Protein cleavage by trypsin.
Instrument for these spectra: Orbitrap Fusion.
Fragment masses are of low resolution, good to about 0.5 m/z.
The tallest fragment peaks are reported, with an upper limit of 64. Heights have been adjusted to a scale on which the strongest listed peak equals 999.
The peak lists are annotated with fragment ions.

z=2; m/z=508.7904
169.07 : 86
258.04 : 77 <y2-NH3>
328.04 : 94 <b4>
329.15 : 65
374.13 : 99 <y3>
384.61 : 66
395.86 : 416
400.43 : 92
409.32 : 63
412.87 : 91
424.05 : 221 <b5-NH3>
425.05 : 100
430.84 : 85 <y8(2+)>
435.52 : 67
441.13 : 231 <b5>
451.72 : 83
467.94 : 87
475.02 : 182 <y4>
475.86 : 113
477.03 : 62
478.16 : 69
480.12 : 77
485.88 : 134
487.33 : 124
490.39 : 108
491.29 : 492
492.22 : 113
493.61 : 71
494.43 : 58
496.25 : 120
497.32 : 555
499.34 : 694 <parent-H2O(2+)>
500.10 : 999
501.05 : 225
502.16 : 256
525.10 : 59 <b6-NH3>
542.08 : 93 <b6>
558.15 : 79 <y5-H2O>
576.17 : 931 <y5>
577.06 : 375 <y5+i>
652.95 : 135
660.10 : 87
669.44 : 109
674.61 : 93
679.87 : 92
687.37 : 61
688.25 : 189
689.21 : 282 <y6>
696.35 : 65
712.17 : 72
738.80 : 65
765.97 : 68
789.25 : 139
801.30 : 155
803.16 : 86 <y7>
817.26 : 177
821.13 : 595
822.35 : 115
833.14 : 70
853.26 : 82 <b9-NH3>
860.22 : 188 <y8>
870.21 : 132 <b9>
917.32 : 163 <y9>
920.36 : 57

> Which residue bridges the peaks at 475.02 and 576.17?
A residue mass of 101.05, that of threonine (T), matches the observed gap of 101.15.

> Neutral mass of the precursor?
The m/z less the proton mass (1.00728), all multiplied by 2, is 1015.566 Da.

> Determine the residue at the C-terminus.
It is lysine (K).

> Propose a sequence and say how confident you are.
VGGNITTVQK
Probability: 99%
Not ruled out: none close